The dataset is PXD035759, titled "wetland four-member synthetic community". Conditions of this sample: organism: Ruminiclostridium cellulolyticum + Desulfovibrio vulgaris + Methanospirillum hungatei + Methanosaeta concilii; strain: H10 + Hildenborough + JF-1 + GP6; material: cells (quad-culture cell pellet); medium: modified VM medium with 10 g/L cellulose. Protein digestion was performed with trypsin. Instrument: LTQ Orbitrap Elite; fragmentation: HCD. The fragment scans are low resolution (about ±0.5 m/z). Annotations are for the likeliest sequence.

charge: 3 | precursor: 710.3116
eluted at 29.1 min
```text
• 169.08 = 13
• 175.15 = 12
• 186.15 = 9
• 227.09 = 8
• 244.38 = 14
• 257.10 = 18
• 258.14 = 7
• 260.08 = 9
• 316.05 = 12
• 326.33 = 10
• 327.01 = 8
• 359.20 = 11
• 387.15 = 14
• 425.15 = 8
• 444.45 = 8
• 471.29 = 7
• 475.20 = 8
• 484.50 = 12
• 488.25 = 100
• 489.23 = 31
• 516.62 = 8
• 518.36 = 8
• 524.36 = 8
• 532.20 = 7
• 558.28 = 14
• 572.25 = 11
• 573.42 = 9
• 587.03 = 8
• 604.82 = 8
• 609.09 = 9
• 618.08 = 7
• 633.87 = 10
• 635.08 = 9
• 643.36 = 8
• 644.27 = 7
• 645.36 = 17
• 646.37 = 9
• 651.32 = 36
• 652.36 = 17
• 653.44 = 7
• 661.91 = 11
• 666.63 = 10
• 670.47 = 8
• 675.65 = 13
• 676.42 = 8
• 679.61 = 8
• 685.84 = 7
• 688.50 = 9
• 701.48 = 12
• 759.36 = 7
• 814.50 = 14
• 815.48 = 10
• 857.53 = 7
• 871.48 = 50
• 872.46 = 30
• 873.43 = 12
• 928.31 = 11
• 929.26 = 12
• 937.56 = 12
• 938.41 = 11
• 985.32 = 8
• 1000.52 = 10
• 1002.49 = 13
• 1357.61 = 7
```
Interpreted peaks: 175.15: y1, 488.25: y4, 651.32: y5, 326.33: y5++, 814.50: y6, 871.48: y7, 1000.52: y8, 1357.61: y11, 679.61: y11++, 257.10: b3, 425.15: b5, 572.25: b6, 643.36: b7, 471.29: y4-NH3, 670.47: y11-H2O++, 489.23: y4 isotope, 652.36: y5 isotope, 872.46: y7 isotope
Call: AGQPAFAEENNEGYYPTDR
Posterior probability: 0.99
Modified residues: none; Error: -0.2 ppm; Protein match: Transcriptional regulator, XRE family (Ccel_3317, B8I150); Neutral mass: 2127.913 Da